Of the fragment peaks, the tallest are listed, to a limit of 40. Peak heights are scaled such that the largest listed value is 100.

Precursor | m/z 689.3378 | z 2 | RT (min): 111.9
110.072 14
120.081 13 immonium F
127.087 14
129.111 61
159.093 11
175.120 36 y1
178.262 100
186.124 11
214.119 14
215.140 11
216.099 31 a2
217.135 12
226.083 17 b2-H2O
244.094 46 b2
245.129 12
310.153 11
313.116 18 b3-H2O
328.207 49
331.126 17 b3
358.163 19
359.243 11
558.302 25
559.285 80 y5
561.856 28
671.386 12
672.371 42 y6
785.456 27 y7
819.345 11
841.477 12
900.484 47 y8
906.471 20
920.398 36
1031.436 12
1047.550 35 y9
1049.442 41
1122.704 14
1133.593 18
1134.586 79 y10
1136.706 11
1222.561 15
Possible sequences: {"NESFDILPASQ(deam)R": "95%"}
Chemical formula: C59H92N16O22; Precursor error: +2.8 ppm; Bonds covered: 7 of 11; Protein match: Glucose-1-phosphate adenylyltransferase (glgC, Q2K486); Organism: Rhizobium etli; Observed mass: 1376.661 Da; Residues the ladder does not order: N1-E2, P8-Q11

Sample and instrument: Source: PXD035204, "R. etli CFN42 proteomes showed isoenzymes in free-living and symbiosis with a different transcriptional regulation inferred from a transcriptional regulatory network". The sample material stems from Rhizobium etli CFN 42. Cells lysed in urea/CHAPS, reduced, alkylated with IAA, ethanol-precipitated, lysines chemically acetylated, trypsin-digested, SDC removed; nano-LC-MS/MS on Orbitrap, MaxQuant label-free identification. Recorded for this sample: strain: CFN42; material: bacteroids from root nodules; setting: symbiosis with Phaseolus vulgaris; time: 18 days post-inoculation. Digestion of the proteins employed trypsin. Data were collected with HCD fragmentation on LTQ.